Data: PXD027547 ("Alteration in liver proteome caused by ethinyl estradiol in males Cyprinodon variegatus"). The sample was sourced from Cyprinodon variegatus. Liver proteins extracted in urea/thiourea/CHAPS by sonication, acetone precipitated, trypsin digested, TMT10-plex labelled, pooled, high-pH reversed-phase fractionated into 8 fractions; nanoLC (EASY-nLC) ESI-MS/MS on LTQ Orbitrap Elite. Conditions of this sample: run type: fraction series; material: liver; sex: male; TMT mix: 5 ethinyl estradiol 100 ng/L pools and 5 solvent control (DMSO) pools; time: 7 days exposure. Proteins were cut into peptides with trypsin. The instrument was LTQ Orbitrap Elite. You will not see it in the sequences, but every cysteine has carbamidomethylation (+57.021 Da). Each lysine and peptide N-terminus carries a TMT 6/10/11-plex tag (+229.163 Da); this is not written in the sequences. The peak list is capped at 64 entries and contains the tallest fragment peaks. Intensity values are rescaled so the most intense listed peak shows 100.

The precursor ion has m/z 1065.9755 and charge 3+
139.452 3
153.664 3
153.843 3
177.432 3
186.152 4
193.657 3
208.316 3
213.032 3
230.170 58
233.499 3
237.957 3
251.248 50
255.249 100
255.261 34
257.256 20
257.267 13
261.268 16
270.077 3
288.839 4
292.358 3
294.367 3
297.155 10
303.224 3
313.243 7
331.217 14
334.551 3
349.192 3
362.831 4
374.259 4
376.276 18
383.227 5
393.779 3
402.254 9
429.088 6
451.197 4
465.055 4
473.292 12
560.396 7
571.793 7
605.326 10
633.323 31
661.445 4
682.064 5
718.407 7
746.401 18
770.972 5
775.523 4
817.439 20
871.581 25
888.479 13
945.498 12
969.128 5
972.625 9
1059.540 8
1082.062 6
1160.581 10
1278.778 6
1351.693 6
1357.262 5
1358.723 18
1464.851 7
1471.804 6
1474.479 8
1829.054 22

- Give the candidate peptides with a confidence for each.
  TAACLAAGNTVVLKPAQVTPLTALK
How sure: confident

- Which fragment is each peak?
  - whole tag, 230.170
- b(4), 633.323
- y(6), 871.581
- b(14), 1829.054
- b(6), 817.439
- b(12), 1358.723
- b(5), 746.401
- y(1), 376.276
- b(1), 331.217
- b(7), 888.479
- b(8), 945.498
- b(3), 473.292
- int(PAQ), 297.155
- b(10), 1160.581
- a(4), 605.326
- b(2), 402.254
- y(7), 972.625
- b(9), 1059.540
- a(5), 718.407
- y(3), 560.396
- b(13), 1471.804
- int(PLTA), 383.227
- y(14)++, 969.128
- y(4), 661.445
- a(2), 374.259
- a(1), 303.224

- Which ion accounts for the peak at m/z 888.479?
  The peak at m/z 888.479 is b(7): the first 7 residues (TAACLAA), charge 1+.

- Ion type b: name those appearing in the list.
  b1, b2, b3, b4, b5, b6, b7, b8, b9, b10, b12, b13 and b14.

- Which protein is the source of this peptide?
  Aldehyde dehydrogenase domain-containing protein (A0A3Q2FSW7), residues 159 to 183.

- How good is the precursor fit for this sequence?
  The calculated value is m/z 1065.9751, and the resulting error is +0.4 ppm.